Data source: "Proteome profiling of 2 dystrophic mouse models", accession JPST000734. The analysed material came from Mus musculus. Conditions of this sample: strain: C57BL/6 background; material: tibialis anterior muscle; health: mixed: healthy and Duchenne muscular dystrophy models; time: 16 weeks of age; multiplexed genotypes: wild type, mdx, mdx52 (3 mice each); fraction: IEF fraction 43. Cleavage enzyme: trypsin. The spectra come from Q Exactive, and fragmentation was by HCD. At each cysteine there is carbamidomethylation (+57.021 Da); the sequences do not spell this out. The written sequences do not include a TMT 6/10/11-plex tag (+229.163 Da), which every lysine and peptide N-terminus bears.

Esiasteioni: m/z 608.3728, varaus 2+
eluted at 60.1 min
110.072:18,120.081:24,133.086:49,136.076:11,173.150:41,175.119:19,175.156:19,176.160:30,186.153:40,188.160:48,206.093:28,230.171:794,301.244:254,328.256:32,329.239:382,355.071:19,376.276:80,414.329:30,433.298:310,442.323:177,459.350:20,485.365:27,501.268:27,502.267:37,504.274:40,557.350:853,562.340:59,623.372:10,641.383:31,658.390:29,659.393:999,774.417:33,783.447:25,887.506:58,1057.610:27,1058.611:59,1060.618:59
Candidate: VLDPEGK (confidence 99%)
Mods: only the fixed ones; Molecular formula: C49[13C]8H96N10[15N]2O16; Calculated mass: 1214.7276 Da; Precursor mass error: +2.8 ppm; Share of listed intensity explained: 85%; Cleavages seen: 6 of 6; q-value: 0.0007; Observed mass: 1214.731 Da
Peak labels: y4 659.393, b3 557.350, cleaved tag 230.171, b1 329.239, y2 433.298, a1 301.244, b2 442.323, y1 376.276, y3 562.340, y6 887.506, y5 774.417, y4-H2O 641.383, a2 414.329, b5 783.447